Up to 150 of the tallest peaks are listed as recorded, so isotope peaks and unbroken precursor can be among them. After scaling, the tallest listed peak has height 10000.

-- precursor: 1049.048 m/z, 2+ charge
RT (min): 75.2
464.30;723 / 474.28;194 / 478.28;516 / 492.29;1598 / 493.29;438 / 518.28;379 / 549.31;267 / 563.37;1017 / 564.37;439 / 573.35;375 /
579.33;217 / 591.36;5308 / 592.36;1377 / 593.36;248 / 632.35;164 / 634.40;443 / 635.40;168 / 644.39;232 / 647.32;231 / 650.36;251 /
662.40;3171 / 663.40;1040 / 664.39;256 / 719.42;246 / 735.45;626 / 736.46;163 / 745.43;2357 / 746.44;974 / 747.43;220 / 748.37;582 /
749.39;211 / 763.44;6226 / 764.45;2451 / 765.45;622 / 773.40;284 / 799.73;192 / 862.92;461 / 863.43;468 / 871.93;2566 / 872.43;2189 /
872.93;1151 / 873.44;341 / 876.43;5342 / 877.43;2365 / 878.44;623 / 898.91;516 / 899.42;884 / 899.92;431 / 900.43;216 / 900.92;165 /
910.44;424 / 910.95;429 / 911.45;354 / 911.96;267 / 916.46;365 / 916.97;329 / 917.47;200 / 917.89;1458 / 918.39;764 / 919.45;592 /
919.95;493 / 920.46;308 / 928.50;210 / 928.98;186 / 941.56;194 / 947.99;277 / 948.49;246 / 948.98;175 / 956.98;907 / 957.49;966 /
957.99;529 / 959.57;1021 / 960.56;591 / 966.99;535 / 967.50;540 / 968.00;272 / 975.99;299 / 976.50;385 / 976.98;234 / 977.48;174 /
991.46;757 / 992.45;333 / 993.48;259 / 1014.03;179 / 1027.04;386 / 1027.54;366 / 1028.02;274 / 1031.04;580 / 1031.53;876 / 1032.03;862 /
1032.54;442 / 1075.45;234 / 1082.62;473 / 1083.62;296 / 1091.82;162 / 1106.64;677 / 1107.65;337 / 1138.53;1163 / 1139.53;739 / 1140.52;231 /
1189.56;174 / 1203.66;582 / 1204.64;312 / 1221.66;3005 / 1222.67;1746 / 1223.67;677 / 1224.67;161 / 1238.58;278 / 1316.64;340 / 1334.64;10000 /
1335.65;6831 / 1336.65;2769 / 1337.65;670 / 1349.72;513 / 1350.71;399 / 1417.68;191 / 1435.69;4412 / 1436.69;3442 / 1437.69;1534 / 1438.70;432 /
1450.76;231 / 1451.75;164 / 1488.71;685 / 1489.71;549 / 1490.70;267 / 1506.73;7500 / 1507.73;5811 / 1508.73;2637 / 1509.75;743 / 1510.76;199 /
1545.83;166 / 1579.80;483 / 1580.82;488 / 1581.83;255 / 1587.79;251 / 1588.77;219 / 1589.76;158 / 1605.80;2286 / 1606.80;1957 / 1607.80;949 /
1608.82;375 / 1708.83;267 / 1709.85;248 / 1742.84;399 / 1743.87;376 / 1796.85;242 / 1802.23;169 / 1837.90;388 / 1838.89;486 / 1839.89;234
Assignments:
518.28 → y(4)
647.32 → y(5) +E
748.37 → y(6) +T
876.43 → y(8) +GA
991.46 → y(9) +D
1138.53 → y(10) +F
1334.64 → y(12) +PV
1435.69 → y(13) +T
1506.73 → y(14) +A
1605.80 → y(15) +V
1742.84 → y(16) +H
871.93 → y(16)(2+)
956.98 → y(18)(2+) +GL
492.29 → b(5)
591.36 → b(6) +V
662.40 → b(7) +A
763.44 → b(8) +T
959.57 → b(10) +PV
1106.64 → b(11) +F
1221.66 → b(12) +D
1349.72 → b(14) +GA
1450.76 → b(15) +T
1579.80 → b(16) +E
1708.83 → b(17) +E
1837.90 → b(18) +E
919.45 → b(18)(2+)
975.99 → b(19)(2+) +I
1316.64 → y(12)-H2O
1417.68 → y(13)-H2O
1488.71 → y(14)-H2O
1587.79 → y(15)-H2O
862.92 → y(16)-H2O(2+)
1838.89 → y(17)-NH3
947.99 → y(18)-H2O(2+)
474.28 → b(5)-H2O
573.35 → b(6)-H2O
644.39 → b(7)-H2O
745.43 → b(8)-H2O
941.56 → b(10)-H2O
1203.66 → b(12)-H2O
910.44 → b(18)-H2O(2+)
966.99 → b(19)-H2O(2+)
464.30 → a(5)
563.37 → a(6)
634.40 → a(7)
735.45 → a(8)
493.29 → b(5)+i
564.37 → a(6)+i
592.36 → b(6)+i
635.40 → a(7)+i
663.40 → b(7)+i
746.44 → b(8)-H2O+i
764.45 → b(8)+i
765.45 → b(8)+2i
863.43 → y(16)-H2O(2+)+i
872.43 → y(16)(2+)+i
872.93 → y(16)(2+)+2i
873.44 → y(16)(2+)+3i
877.43 → y(8)+i
878.44 → y(8)+2i
919.95 → b(18)(2+)+i
920.46 → b(18)(2+)+2i
948.49 → y(18)-H2O(2+)+i
957.49 → y(18)(2+)+i
957.99 → y(18)(2+)+2i
960.56 → b(10)+i
967.50 → b(19)-H2O(2+)+i
968.00 → b(19)-H2O(2+)+2i
976.50 → b(19)(2+)+i
1107.65 → b(11)+i
1139.53 → y(10)+i
1222.67 → b(12)+i
1223.67 → b(12)+2i
1224.67 → b(12)+3i
1335.65 → y(12)+i
1336.65 → y(12)+2i
1337.65 → y(12)+3i
1350.71 → b(14)+i
1436.69 → y(13)+i
1437.69 → y(13)+2i
1438.70 → y(13)+3i
1451.75 → b(15)+i
1489.71 → y(14)-H2O+i
1490.70 → y(14)-H2O+2i
1507.73 → y(14)+i
1508.73 → y(14)+2i
1509.75 → y(14)+3i
1606.80 → y(15)+i
1607.80 → y(15)+2i
1608.82 → y(15)+3i
1839.89 → y(17)-NH3+i
Top candidate: ALGLHVATPVFDGATEEEIK (99%)
Mods: none; Backbone bonds with an ion: 15 of 19; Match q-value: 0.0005; Precursor neutral mass: 2096.081 Da; Stretches of unproven order: A1-L2, G3-L4, P9-V10, G13-A14

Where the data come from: Sample conditions: organism: acid mine drainage microbial community; material: biofilm; time: time point 0; setting: laboratory bioreactor, 40 °C, aerobic. Proteins were digested with trypsin. How were the spectra acquired? On LTQ Orbitrap Velos, using CID.